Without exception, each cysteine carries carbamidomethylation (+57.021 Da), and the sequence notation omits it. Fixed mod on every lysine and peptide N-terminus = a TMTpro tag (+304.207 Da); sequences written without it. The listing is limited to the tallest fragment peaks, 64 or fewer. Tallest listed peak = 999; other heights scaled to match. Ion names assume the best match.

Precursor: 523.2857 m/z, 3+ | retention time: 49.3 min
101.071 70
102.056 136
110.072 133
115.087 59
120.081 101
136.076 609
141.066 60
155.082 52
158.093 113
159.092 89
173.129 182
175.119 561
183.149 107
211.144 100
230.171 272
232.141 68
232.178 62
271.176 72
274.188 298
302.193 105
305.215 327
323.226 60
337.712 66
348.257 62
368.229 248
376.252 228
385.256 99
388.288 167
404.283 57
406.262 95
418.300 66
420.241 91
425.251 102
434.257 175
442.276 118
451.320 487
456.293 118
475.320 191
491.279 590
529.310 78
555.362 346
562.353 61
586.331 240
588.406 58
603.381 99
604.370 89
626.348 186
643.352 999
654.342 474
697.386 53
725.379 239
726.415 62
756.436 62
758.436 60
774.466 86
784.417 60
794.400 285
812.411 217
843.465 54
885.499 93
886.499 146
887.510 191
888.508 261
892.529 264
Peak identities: 175.119 = y1; 385.256 = y3; 529.310 = y5; 586.331 = y6; 643.352 = y7; 756.436 = y8; 843.465 = y9; 434.257 = b1; 491.279 = b2; 654.342 = b3; 725.379 = b4; 812.411 = b5; 158.093 = y1-17; 271.176 = y2-17; 368.229 = y3-17; 794.400 = b5-18; 406.262 = a1; 626.348 = a3; 697.386 = a4; 784.417 = a5; 183.149 = internal PL-28; 211.144 = internal PL; 102.056 = imm E; 136.076 = imm Y; 305.215 = intact tag
Matches: {"EGYASIGGGSPLR": "98%"}
Chemical formula: C62[13C]7H111N17[15N]2O22
Calculated mass: 1566.8327 Da
Precursor mass error: +1.7 ppm
Order not fixed by the main ion series: G9-S10, P11-L12

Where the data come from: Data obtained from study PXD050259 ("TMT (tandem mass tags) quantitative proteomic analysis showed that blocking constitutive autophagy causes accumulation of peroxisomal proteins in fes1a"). organism=Arabidopsis thaliana. Conditions of this sample: material: seedlings; medium: MS solid medium. Digestion: trypsin. Which instrument and fragmentation? Q Exactive HF and HCD.